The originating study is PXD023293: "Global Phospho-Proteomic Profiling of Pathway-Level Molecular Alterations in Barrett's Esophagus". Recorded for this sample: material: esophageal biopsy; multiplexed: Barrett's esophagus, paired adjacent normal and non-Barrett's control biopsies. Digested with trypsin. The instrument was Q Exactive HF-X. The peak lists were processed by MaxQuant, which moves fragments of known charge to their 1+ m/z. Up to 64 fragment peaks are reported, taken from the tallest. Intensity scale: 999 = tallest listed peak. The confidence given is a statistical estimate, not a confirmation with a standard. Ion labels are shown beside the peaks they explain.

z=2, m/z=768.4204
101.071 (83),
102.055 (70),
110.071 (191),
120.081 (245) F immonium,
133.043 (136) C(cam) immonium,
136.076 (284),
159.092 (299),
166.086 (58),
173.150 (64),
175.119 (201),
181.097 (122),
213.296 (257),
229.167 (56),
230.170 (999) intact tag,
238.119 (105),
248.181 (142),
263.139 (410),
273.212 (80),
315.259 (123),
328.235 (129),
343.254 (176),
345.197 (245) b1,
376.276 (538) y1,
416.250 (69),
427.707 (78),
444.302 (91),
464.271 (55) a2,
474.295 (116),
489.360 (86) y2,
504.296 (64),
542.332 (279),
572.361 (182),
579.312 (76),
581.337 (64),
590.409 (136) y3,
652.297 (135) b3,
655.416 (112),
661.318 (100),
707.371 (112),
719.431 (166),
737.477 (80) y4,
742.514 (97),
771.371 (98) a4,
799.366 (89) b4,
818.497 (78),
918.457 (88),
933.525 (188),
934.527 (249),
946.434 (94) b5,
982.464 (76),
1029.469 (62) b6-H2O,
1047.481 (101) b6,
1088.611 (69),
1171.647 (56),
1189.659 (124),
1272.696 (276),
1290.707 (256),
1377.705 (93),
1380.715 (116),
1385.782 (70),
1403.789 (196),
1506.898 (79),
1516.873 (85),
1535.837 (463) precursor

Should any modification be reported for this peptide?
Yes. To report: a TMT 6/10/11-plex tag on the N-terminus, carbamidomethylation on C3 and a TMT 6/10/11-plex tag on K8.

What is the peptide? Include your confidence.
(tmt)-DFC(cam)FFTIK(tmt)
P(correct): 99%
Not ruled out: none in contention

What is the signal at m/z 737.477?
The peak at m/z 737.477 comes from y4, that is, the last 4 residues (FTIK), charge 1+.